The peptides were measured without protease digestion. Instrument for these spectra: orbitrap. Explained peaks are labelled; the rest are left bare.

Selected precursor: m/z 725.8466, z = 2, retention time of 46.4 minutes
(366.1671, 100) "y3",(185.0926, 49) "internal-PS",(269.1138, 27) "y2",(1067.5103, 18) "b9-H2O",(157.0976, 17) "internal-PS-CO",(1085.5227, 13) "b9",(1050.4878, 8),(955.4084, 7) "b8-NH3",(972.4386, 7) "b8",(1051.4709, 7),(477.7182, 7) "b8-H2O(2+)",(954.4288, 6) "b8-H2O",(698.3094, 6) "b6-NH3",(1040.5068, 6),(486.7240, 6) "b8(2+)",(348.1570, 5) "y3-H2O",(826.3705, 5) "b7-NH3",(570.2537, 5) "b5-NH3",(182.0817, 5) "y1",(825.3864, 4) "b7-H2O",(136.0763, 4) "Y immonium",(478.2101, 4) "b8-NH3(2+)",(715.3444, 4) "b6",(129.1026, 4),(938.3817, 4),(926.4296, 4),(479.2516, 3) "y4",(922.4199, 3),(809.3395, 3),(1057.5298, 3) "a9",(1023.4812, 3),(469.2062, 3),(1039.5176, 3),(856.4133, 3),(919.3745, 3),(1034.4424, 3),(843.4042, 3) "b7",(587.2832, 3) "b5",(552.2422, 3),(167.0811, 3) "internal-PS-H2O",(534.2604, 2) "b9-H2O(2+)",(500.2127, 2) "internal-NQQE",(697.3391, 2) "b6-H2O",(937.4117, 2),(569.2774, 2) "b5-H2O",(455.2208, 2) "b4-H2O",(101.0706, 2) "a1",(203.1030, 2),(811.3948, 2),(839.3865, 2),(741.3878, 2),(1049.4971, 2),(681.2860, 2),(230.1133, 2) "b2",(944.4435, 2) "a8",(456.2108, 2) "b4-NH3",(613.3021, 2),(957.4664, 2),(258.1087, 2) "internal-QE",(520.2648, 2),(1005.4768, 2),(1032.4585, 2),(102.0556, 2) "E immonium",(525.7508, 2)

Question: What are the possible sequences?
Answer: QTDKNQQEIPSY
Match confidence: 99%

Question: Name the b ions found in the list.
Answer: b2, b5, b6, b7, b8 and b9.